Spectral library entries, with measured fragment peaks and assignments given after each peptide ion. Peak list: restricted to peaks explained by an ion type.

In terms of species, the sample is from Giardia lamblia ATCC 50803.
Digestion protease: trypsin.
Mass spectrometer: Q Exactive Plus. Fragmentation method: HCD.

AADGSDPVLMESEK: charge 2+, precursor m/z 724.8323
m/z 102.055 intensidad 0.15 imm E
m/z 115.087 intensidad 0.49 a_2
m/z 129.102 intensidad 0.33 y_1-18
m/z 143.082 intensidad 0.55 b_2
m/z 147.113 intensidad 0.21 y_1
m/z 173.056 intensidad 0.13 DG internal
m/z 197.129 intensidad 0.11 PV internal
m/z 244.093 intensidad 0.44 ADG internal
m/z 258.108 intensidad 0.20 b_3
m/z 363.189 intensidad 0.16 y_3
m/z 375.115 intensidad 0.20 DGSD internal
m/z 466.742 intensidad 0.15 y_8^2
m/z 492.229 intensidad 0.20 y_4
m/z 623.270 intensidad 0.27 y_5
m/z 736.357 intensidad 0.28 y_6
m/z 932.476 intensidad 1.00 y_8
m/z 1047.504 intensidad 0.21 y_9
m/z 1134.530 intensidad 0.14 y_10
m/z 1191.552 intensidad 0.14 y_11
m/z 1306.589 intensidad 0.15 y_12
P(correct): 99%

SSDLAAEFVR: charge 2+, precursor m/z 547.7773
m/z 84.045 intensidad 0.11 imm E-18
m/z 86.097 intensidad 1.00 imm L/I
m/z 88.040 intensidad 0.05 imm D
m/z 102.055 intensidad 0.09 imm E
m/z 120.081 intensidad 0.18 imm F
m/z 147.076 intensidad 0.07 a_2
m/z 157.134 intensidad 0.05 LA-28 internal
m/z 175.071 intensidad 0.04 b_2
m/z 175.119 intensidad 0.12 y_1
m/z 185.129 intensidad 0.04 LA internal
m/z 201.123 intensidad 0.15 DL-28 internal
m/z 229.118 intensidad 0.05 DL internal
m/z 272.087 intensidad 0.09 b_3-18
m/z 290.098 intensidad 0.13 b_3
m/z 621.336 intensidad 0.14 y_5
m/z 692.373 intensidad 0.17 y_6
m/z 805.459 intensidad 0.05 y_7
m/z 920.487 intensidad 0.05 y_8
P(correct): 99%